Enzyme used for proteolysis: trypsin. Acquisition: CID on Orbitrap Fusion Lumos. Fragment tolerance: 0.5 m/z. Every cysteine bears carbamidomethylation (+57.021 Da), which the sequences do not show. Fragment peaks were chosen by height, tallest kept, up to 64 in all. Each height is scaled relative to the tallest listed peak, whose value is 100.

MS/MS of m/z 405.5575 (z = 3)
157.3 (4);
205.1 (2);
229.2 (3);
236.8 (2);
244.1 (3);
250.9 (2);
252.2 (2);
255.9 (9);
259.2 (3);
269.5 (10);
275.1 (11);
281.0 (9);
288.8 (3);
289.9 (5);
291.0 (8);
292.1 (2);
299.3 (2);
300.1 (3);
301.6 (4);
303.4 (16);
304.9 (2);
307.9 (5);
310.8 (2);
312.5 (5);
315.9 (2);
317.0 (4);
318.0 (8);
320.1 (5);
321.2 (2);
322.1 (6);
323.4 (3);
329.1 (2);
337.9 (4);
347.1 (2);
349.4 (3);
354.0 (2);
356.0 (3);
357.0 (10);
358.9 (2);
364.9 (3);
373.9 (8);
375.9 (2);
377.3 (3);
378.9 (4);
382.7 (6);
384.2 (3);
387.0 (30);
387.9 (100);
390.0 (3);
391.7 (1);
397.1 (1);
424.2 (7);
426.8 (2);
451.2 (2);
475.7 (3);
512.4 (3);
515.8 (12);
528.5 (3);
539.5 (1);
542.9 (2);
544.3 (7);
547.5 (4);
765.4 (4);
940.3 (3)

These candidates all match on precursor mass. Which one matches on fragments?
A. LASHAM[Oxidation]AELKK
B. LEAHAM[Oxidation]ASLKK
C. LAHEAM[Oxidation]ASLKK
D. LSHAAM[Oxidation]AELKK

LAHEAM[Oxidation]ASLKK, option C. Matching the b and y ions to the spectrum gives 7 for A, 7 for B, 9 for C and 7 for D.

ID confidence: near certain, 99%
Ions assigned: 275.1 y2 | 387.9 y3 | 382.7 y7^2+ | 255.9 y7^3+ | 515.8 y9^2+ | 322.1 b3 | 940.3 b9 | 357.0 b10^3+